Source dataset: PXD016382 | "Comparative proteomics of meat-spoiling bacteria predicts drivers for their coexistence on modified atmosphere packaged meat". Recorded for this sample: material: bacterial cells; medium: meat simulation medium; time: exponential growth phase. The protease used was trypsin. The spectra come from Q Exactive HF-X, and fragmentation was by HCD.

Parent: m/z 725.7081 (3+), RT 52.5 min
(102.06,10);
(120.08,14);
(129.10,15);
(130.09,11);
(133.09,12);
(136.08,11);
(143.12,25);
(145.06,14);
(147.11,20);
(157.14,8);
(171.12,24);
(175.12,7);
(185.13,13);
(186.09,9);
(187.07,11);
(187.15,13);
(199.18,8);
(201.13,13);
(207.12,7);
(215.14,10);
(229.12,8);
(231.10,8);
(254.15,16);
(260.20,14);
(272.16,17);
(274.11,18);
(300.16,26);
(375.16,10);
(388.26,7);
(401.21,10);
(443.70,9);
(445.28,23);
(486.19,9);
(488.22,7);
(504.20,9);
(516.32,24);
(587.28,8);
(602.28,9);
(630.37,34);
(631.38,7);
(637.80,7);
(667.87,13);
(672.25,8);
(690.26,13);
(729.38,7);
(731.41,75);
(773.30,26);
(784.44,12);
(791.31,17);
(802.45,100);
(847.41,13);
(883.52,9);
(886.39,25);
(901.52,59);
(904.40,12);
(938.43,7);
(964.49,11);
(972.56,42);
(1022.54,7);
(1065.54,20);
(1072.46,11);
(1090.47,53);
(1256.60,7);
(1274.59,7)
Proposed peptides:
#1 SGETEDATIADIAVATNAGQIK (99%)
PTMs: none; Error: +14.8 ppm; Backbone bonds with an ion: 18 of 21; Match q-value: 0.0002; Source protein: Enolase (eno, A0A2R7ZY60); Protein positions: 369-390; Organism: Carnobacterium divergens; Precursor neutral mass: 2174.102 Da
Peak identities: 102.06 immonium E, 129.10 y1-H2O+, 130.09 y1-NH3+, 143.12 AV-CO internal, 145.06 b2+, 147.11 y1+, 157.14 IA-CO internal, 171.12 AV internal, 185.13 IA internal, 186.09 NA internal, 187.07 GE internal, 187.15 TI-CO internal, 201.13 DI-CO internal, 215.14 TI internal, 229.12 DI internal, 231.10 ET internal, 254.15 VAT-H2O internal, 260.20 y2+, 272.16 VAT internal, 274.11 b3+, 300.16 IAD internal, 375.16 b4+, 388.26 y3+, 401.21 DATI internal, 445.28 y4+, 486.19 b5-H2O+, 504.20 b5+, 516.32 y5+, 630.37 y6+, 672.25 b7-H2O+, 690.26 b7+, 731.41 y7+, 773.30 b8-H2O+, 784.44 y8-H2O+, 791.31 b8+, 802.45 y8+, 883.52 y9-H2O+, 886.39 b9-H2O+, 901.52 y9+, 904.40 b9+, 972.56 y10+, 1072.46 b11-H2O+, 1090.47 b11+, 1274.59 b13+